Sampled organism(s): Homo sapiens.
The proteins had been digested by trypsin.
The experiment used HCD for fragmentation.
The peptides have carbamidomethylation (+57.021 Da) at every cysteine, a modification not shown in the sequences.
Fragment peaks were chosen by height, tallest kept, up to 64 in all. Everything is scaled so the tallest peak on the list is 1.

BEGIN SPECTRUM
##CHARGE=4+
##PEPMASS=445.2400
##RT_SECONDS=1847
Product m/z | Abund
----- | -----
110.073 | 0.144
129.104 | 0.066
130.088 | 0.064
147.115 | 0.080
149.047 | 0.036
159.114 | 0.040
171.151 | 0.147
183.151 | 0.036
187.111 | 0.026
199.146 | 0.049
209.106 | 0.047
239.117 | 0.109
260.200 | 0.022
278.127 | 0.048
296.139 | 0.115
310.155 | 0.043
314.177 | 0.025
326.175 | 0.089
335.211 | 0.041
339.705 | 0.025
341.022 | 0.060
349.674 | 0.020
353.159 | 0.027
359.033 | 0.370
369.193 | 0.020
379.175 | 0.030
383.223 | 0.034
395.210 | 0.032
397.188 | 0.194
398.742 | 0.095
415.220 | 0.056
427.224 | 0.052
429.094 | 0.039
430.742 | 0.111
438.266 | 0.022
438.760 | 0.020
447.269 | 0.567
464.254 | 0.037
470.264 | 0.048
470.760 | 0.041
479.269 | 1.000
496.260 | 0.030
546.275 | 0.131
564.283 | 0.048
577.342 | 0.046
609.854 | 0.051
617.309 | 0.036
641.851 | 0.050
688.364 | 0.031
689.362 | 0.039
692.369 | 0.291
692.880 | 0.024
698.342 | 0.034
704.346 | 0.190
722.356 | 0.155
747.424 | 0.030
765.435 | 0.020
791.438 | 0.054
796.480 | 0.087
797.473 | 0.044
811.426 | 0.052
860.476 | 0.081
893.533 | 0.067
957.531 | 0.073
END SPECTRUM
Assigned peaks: 147.115 (y1), 260.200 (y2), 860.476 (y7), 430.742 (y7(2+)), 957.531 (y8), 479.269 (y8(2+)), 641.851 (y11(2+)), 187.111 (b2), 395.210 (b4), 496.260 (b5), 129.104 (y1-H2O), 130.088 (y1-NH3), 796.480 (y7-CH4SO), 398.742 (y7-CH4SO(2+)), 893.533 (y8-CH4SO), 447.269 (y8-CH4SO(2+)), 470.264 (y8-H2O(2+)), 470.760 (y8-NH3(2+)), 609.854 (y11-CH4SO(2+)), 159.114 (a2), 278.127 (internal-SAH-H2O), 296.139 (internal-SAH), 310.155 (internal-AHT), 314.177 (internal-EAL), 326.175 (internal-PLD), 397.188 (internal-SAHT), 427.224 (internal-TPLD), 698.342 (internal-PPM(ox)REA), 110.073 (immonium H)
Peptide call: VSAHTPLDPPM(ox)REALK - 0.90
PTMs: oxidation on M11; Calculated monoisotopic mass: 1776.9193 Da; Precursor mass error: +6.5 ppm; Bond coverage: 7 of 15; Protein's organism: Homo sapiens; Neutral mass: 1776.931 Da; Residues the ladder does not order: V1-S2, A3-H4, P6-D8, P10-A14